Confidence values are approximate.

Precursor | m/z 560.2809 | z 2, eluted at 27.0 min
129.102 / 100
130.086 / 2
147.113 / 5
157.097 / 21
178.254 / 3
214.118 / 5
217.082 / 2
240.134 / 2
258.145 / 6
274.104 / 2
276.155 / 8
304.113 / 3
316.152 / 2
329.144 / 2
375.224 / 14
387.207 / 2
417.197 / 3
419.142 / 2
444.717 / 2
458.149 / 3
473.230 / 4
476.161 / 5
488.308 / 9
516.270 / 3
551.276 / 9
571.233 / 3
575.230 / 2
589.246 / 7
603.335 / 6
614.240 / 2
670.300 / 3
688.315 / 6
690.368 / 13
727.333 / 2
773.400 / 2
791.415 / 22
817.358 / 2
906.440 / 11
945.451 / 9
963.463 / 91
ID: GVGDTSDIVEK 99%
Mods: none
Formula: C46H78N12O20
Theoretical neutral mass: 1118.5455 Da
Mass error: +1.5 ppm
Intensity explained: 90%
Bond coverage: 9 of 10
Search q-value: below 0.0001
Measured neutral mass: 1118.547 Da
Peaks accounted for: a2 (129.102) | y1-17 (130.086) | y1 (147.113) | b2 (157.097) | b3 (214.118) | internal-DT (217.082) | y2-18 (258.145) | internal-GDT (274.104) | y2 (276.155) | internal-DTS (304.113) | internal-SDI (316.152) | b4 (329.144) | y3 (375.224) | y7-18^2+ (387.207) | internal-TSDI (417.197) | internal-DTSD (419.142) | y8-18^2+ (444.717) | y9-18^2+ (473.230) | y4 (488.308) | prec-18^2+ (551.276) | y5 (603.335) | b7-18 (614.240) | y6 (690.368) | b8-18 (727.333) | y7-18 (773.400) | y7 (791.415) | y8 (906.440) | y9-18 (945.451) | y9 (963.463)

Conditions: organism=Moorella thermoacetica ATCC 39073. Recorded for this sample: strain: ATCC 39073. Cleavage enzyme: trypsin. Run on Orbitrap Fusion Lumos, fragmented with HCD.